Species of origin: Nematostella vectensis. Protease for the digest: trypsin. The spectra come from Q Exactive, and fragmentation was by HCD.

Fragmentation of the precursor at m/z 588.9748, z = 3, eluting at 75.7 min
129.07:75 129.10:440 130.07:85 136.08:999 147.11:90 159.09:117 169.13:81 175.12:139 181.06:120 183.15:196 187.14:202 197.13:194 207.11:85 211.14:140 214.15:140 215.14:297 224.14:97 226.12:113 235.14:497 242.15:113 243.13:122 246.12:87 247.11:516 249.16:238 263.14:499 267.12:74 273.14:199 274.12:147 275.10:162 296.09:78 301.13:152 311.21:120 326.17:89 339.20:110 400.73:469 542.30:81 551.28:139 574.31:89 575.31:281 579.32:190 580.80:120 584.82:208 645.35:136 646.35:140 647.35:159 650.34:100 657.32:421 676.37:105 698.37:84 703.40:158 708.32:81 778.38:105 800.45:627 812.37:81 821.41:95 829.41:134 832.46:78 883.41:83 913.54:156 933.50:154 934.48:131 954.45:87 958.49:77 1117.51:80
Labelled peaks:
175.12,y1
812.37,y6
883.41,y7
954.45,y8
1117.51,y9
657.32,y11^2
551.28,y15^3
211.14,b2
339.20,b4
183.15,a2
311.21,a4
226.12,internal PAG
242.15,internal AGI
136.08,imm. Y
Best match: LPAGIPVYAAGKYEC[Carbamidomethyl]R
Probability: 99%
Formula: C80H125N21O22S; Calculated mass: 1763.9029 Da; Precursor mass error: -0.2 ppm; Share of listed intensity explained: 24%; Cleavages seen: 9 of 15; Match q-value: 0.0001; Observed mass: 1763.903 Da